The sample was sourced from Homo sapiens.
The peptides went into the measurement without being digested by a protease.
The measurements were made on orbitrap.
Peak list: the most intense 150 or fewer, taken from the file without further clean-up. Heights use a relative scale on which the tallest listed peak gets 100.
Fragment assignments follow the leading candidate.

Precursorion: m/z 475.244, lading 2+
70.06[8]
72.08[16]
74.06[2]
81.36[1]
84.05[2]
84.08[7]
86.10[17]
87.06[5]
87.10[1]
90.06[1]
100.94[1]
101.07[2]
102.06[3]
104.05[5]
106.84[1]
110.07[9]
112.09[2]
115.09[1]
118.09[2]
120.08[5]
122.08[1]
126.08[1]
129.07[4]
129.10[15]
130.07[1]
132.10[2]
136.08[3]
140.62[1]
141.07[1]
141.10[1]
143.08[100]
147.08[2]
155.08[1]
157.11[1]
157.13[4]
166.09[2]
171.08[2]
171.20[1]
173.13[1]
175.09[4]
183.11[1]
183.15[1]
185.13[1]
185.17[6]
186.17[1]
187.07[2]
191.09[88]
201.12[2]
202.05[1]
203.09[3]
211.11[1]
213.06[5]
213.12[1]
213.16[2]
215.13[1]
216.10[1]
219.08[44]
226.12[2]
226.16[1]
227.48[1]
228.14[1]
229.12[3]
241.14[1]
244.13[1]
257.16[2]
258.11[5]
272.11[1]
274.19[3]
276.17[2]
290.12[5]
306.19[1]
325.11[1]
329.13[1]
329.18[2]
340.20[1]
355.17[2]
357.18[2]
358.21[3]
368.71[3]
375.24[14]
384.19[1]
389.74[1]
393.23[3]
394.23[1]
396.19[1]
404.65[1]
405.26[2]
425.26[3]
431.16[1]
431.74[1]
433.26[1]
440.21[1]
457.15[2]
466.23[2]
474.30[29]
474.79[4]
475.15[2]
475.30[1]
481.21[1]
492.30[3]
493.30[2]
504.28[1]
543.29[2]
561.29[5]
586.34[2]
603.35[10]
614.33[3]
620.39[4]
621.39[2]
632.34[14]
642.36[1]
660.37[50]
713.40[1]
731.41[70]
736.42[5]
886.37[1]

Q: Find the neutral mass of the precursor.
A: Mass (neutral) 948.473 Da, computed as (m/z − 1.00728) × 2.

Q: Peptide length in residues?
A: It has 9 residues.

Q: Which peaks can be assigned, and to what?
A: y1 at 118.09 | y2 at 274.19 | y3 at 375.24 | y5 at 603.35 | y6 at 660.37 | y7 at 731.41 | b2 at 219.08 | b3 at 290.12 | y2-NH3 at 257.16 | y3-NH3 at 358.21 | y6-H2O at 642.36 | b3-H2O at 272.11 | b4-H2O at 329.13 | a2 at 191.09 | precursor-H2O(2+) at 466.23 | internal AG-CO at 101.07 | internal AG at 129.07 | internal VT-CO at 173.13 | internal MA-CO at 175.09 | internal VT-H2O at 183.11 | internal GE at 187.07 | internal VT at 201.12 | internal MA at 203.09 | internal EV-H2O at 211.11 | internal EV at 229.12 | internal AGE at 258.11 | internal AGEV at 357.18 | immonium V at 72.08 | immonium T at 74.06 | immonium E-H2O at 84.05 | immonium E at 102.06 | immonium M at 104.05 | immonium R-NH3 at 112.09

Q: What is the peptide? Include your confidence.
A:
1. SMAGEVTRV (0.99)

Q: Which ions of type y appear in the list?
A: y1, y2, y3, y5, y6 and y7.

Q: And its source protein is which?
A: F-actin-uncapping protein LRRC16A (CARMIL1, Q5VZK9), residues 762 to 770.